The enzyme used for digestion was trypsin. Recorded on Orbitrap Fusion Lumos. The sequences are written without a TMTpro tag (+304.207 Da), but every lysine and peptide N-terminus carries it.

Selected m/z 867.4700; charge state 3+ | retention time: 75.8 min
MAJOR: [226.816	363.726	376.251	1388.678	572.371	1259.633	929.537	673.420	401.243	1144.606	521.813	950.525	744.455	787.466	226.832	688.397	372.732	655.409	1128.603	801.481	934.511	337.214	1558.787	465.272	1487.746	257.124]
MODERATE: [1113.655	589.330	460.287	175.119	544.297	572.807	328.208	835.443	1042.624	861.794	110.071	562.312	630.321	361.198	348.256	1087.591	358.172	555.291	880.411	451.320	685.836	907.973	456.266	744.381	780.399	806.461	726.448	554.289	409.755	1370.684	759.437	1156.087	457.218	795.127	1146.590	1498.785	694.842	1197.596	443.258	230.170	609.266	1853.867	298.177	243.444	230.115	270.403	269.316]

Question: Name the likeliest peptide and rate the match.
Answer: APVTAGQLAVEN[Deamidated]GHYVVETLAR, secure

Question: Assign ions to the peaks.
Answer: imm H (110.071), y1 (175.119), internal-TAG (230.115), internal-AGQ (257.124), internal-PVT (298.177), a1 (348.256), internal-TAGQ (358.172), b1 (376.251), y4-NH3 (443.258), internal-GHYV (457.218), y4 (460.287), y9^2+ (544.297), internal-PVTAGQ (554.289), b3 (572.371), y10^2+ (572.807), y5 (589.330), y11^2+ (630.321), b4-H2O (655.409), b4 (673.420), y12-H2O^2+ (685.836), y6 (688.397), y12^2+ (694.842), b5-H2O (726.448), y13^2+ (744.381), b5 (744.455), y7 (787.466), b6 (801.481), prec-NH3^3+ (861.794), b7 (929.537), y8 (950.525), b8 (1042.624), y9 (1087.591), b9 (1113.655), y10 (1144.606), y11 (1259.633), y12 (1388.678), y13 (1487.746), y14 (1558.787)